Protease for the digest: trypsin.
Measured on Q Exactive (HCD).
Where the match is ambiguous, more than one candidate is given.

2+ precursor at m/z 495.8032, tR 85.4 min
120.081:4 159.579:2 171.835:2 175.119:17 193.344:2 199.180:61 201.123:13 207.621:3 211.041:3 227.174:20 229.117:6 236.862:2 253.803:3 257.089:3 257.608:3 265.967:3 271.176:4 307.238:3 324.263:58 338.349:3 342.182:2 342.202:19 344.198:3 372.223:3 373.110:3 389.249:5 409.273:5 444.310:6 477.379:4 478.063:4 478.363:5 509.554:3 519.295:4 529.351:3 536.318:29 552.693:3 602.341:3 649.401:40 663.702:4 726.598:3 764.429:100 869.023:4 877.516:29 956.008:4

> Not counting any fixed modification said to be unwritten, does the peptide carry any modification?
Modifications to report: none.

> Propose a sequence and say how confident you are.
ILDLFTLR
Reliability: near certain, 99%

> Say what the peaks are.
764.429 = y6, 199.180 = a2, 649.401 = y5, 877.516 = y7, 536.318 = y4, 227.174 = b2, 342.202 = b3, 175.119 = y1, 201.123 = LD-CO internal, 229.117 = LD internal, 389.249 = y3, 120.081 = F immonium, 271.176 = y2-NH3, 519.295 = y4-NH3, 372.223 = y3-NH3

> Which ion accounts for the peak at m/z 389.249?
For m/z 389.249, the assignment is y3: the last 3 residues (TLR), charge 1+.

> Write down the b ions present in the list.
b2 and b3.

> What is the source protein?
Dissimilatory-type sulfite reductase subunit beta (THSYN_22540, A0A2K8UED0), residues 61 to 68.

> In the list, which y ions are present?
y1, y3, y4, y5, y6 and y7.